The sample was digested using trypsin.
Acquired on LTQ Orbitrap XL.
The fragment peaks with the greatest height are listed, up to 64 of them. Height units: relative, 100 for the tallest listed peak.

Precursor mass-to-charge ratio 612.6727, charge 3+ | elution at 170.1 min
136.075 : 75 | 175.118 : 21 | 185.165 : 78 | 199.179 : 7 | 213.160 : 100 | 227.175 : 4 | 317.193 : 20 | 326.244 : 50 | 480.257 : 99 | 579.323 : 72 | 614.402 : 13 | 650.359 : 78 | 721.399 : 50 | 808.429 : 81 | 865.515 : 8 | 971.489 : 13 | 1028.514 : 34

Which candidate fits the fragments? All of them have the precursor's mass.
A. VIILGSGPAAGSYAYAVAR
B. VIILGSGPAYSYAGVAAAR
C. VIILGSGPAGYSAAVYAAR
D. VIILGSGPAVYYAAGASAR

C, sequence VIILGSGPAGYSAAVYAAR.

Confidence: 0.99
Peak identities:
* 175.118 = y1 +R
* 317.193 = y3 +AA
* 480.257 = y4 +Y
* 579.323 = y5 +V
* 650.359 = y6 +A
* 721.399 = y7 +A
* 808.429 = y8 +S
* 971.489 = y9 +Y
* 1028.514 = y10 +G
* 213.160 = b2 +VI
* 326.244 = b3 +I
* 865.515 = b10
* 185.165 = a2
* 199.179 = int II-CO
* 227.175 = int II
* 136.075 = immonium Y